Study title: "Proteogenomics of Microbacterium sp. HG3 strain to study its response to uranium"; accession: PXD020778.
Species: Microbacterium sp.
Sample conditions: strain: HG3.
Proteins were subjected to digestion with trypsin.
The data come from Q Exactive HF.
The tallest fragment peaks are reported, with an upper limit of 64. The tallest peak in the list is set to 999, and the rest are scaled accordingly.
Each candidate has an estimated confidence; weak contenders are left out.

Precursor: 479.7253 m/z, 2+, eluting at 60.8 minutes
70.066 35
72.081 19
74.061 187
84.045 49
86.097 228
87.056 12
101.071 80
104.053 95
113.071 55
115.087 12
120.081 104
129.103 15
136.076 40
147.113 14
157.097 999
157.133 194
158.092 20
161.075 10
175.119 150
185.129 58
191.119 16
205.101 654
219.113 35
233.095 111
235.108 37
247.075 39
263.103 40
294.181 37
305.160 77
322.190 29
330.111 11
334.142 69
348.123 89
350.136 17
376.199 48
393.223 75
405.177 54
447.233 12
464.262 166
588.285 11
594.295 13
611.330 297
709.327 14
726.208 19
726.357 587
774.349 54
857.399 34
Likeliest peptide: TMDFAAFR
Estimated confidence: 0.99
Formula: C43H63N11O12S; Explained intensity: 61%; Bonds covered: 7 of 7; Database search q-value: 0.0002
Labelled peaks:
70.066 35 unknown
72.081 19 unknown
74.061 187 a1
84.045 49 unknown
86.097 228 unknown
87.056 12 unknown
101.071 80 unknown
104.053 95 immonium M
113.071 55 unknown
115.087 12 unknown
120.081 104 immonium F
129.103 15 unknown
136.076 40 unknown
147.113 14 unknown
157.097 999 unknown
157.133 194 unknown
158.092 20 y1-17
161.075 10 unknown
175.119 150 y1
185.129 58 unknown
191.119 16 internal-FA-28
205.101 654 a2
219.113 35 internal-FA
233.095 111 b2
235.108 37 internal-DF-28
247.075 39 internal-MD
263.103 40 internal-DF
294.181 37 unknown
305.160 77 y2-17
322.190 29 y2
330.111 11 b3-18
334.142 69 internal-DFA
348.123 89 b3
350.136 17 unknown
376.199 48 y3-17
393.223 75 y3
405.177 54 internal-DFAA
447.233 12 y4-17
464.262 166 y4
588.285 11 unknown
594.295 13 unknown
611.330 297 y5
709.327 14 y6-17
726.208 19 unknown
726.357 587 y6
774.349 54 unknown
857.399 34 y7